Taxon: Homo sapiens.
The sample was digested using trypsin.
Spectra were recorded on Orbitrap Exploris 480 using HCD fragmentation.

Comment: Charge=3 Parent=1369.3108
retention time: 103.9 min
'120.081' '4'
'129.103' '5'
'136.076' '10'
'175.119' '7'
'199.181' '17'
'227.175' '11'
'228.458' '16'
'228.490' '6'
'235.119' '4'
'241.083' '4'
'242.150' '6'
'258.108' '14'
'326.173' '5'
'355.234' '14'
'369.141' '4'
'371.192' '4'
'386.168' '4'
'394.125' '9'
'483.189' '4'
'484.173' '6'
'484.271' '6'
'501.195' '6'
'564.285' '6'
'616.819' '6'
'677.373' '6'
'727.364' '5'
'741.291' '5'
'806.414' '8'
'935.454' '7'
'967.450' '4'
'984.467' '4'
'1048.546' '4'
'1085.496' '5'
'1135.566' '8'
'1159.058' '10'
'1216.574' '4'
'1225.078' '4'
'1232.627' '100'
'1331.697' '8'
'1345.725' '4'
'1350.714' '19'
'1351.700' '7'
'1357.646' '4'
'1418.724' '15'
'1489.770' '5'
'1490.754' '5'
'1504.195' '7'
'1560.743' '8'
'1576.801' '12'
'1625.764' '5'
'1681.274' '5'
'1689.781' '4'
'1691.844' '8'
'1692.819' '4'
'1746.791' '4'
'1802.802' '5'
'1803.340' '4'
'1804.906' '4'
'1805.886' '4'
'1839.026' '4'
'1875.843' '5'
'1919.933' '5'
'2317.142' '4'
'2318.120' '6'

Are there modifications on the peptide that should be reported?
No, nothing to report.

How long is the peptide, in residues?
It contains 35 residues.

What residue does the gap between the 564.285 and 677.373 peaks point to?
It works out to 113.088, which fits leucine or isoleucine (L/I) (residue mass 113.084).

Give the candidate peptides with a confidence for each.
LLQEQDQELCEILCMPHYDIDSASVPSLEELNQFR (confident, 99%)

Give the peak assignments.
120.081: imm. F | 136.076: imm. Y | 175.119: y1 | 199.181: a2 | 227.175: b2 | 235.119: int(PH) | 242.150: int(LQ) | 258.108: int(QE) | 355.234: b3 | 371.192: int(LQE) | 386.168: int(QEQ) | 484.271: b4 | 501.195: int(QEQD) | 564.285: y4 | 616.819: y10(2+) | 677.373: y5 | 727.364: b6 | 806.414: y6 | 935.454: y7 | 967.450: b8-17 | 984.467: b8 | 1048.546: y8 | 1085.496: b18-17(2+) | 1135.566: y9 | 1159.058: y20(2+) | 1232.627: y10 | 1331.697: y11 | 1418.724: y12 | 1489.770: y13 | 1576.801: y14 | 1681.274: y29-18(2+) | 1691.844: y15 | 1802.802: y31-18(2+) | 1803.340: y31-17(2+) | 1804.906: y16 | 1919.933: y17

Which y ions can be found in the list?
y1, y4, y5, y6, y7, y8, y9, y10, y11, y12, y13, y14, y15, y16, y17 and y20.

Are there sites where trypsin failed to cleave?
Zero.

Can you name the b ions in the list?
b2, b3, b4, b6 and b8.